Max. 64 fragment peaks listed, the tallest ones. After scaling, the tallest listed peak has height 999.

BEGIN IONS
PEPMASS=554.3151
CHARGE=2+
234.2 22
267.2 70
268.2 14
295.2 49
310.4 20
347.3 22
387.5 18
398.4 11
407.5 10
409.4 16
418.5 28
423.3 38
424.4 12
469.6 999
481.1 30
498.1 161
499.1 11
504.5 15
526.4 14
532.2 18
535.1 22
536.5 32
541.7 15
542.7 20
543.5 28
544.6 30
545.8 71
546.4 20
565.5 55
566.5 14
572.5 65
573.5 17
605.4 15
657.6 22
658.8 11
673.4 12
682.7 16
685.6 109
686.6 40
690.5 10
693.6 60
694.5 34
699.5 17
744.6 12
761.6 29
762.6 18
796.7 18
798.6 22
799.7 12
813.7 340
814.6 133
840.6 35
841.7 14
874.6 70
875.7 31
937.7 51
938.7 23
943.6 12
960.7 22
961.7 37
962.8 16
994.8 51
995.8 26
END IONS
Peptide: LGPFQFAISK
Assignment confidence: high
Runners-up: none
Modified residues: none | Elemental formula: C54H82N12O13 | Theoretical neutral mass: 1106.6124 Da | Precursor error: +2.9 ppm | Bonds covered: 9 of 9 | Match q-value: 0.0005 | Precursor neutral mass: 1106.616 Da | Residues whose order the peaks leave open: none
Matched peaks: 234.2 y2, 418.5 y4, 565.5 y5, 693.6 y6, 840.6 y7, 937.7 y8, 469.6 y8^2, 994.8 y9, 498.1 y9^2, 543.5 b5, 761.6 b7, 874.6 b8, 961.7 b9, 566.5 y5+i, 694.5 y6+i, 762.6 b7+i, 841.7 y7+i, 875.7 b8+i, 938.7 y8+i, 962.8 b9+i, 995.8 y9+i

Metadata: The sample was sourced from Selaginella moellendorffii. Sample conditions: run type: fraction series; material: green tissue; extract: native protein extract, size exclusion chromatography; fraction: SEC fraction 23. The protein sample was treated with trypsin for digestion. Measurements were performed with Orbitrap Fusion Lumos as the instrument. Fragment tolerance: 0.5 m/z.